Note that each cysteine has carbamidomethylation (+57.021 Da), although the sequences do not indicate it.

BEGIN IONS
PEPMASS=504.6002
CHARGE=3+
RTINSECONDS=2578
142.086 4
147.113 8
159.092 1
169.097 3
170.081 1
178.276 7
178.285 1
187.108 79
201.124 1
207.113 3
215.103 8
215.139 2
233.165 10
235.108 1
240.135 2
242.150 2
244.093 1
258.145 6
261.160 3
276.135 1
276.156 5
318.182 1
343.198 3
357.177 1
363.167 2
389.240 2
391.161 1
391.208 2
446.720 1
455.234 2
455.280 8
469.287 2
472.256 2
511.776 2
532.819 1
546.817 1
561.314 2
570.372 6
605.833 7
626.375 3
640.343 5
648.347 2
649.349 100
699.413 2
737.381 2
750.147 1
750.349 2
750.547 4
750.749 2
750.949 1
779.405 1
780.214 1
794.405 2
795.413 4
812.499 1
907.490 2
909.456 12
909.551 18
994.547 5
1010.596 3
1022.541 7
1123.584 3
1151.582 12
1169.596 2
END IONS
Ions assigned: 147.11 y1, 187.11 a2, 207.11 int. SF-28, 215.10 b2, 235.11 int. SF, 258.15 y2-18, 276.16 y2, 357.18 int. NLE, 389.24 y3, 391.21 int. SFR, 605.83 y10^2+, 640.34 y11-18^2+, 649.35 y11^2+, 737.38 y6, 794.41 y7, 907.49 y8
Possible sequences:
  DVSFRLGSFNLEK | very strong, 99%
PTMs: none; Monoisotopic mass: 1510.7780 Da; Precursor error: +0.5 ppm; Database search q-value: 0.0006; From protein: DNA repair protein XRCC4 (XRCC4, Q13426); Protein's organism: Homo sapiens; Observed mass: 1510.779 Da
Probable second peptide in the scan: LFGALTPLEPRLGK, charge 3, m/z 504.64; its peaks: 261.16 b2, 318.18 b3, 570.37 y5, 699.41 y6, 812.50 y7, 909.55 y8, 1010.60 y9

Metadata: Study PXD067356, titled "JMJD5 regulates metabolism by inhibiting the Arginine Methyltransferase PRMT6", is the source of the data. The study covers Homo sapiens and Mus musculus. Sample details: genotype: JMJD5 wild type. Digested with trypsin. MS instrument: Orbitrap Fusion Lumos | fragmentation: HCD.